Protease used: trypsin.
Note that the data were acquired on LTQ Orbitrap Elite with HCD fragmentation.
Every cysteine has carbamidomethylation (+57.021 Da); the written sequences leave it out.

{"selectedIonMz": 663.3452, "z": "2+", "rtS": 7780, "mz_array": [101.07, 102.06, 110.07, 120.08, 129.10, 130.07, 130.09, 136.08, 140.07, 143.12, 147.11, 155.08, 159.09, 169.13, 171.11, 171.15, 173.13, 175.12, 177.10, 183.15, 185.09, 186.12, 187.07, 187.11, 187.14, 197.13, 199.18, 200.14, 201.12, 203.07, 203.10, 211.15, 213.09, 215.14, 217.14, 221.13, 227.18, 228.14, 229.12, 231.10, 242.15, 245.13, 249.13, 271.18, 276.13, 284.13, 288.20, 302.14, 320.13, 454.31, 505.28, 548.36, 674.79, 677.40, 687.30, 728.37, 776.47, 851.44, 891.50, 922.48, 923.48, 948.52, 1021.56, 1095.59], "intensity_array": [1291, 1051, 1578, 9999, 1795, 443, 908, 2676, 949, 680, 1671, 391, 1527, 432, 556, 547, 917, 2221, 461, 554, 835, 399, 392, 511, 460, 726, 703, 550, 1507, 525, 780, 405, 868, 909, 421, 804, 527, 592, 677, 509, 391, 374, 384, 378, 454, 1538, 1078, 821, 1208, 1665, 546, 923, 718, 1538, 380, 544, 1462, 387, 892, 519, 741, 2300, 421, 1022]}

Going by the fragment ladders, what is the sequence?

The precursor has m/z 663.3452 and charge 2+, which gives a neutral mass of 1324.676 Da.

y series read C-terminus first; origin at water plus a proton (19.018):
y1 175.12: +156.10 = R
y2 288.20: +113.08 = L/I
y4 548.36: +260.16 = a gap that could be F + L/I
y5 677.40: +129.04 = E
y6 776.47: +99.07 = V
y7 891.50: +115.03 = D
y8 948.52: +57.02 = G
y9 1095.59: +147.07 = F
Step from the final y ion to the whole peptide (MH+): 230.09 = a gap that could be E + T, or M + V

Reading, N- to C-terminus: [gap 230.09]FGDVE[gap 260.16]LR (unresolved stretches are given as masses). Read L as L or I.

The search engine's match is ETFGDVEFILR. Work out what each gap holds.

230.09: ET, 230.090 by calculation
260.16: FI, 260.152 by calculation
The whole peptide comes to 1324.666 Da, against 1324.676 measured.

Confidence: confident, 99%
Assignments: y1 = 175.12; y2 = 288.20; y4 = 548.36; y5 = 677.40; y6 = 776.47; y7 = 891.50; y8 = 948.52; y9 = 1095.59; b2 = 231.10; y2-17 = 271.18; b2-18 = 213.09; a1 = 102.06; a2 = 203.10; FGD internal = 320.13; imm. F = 120.08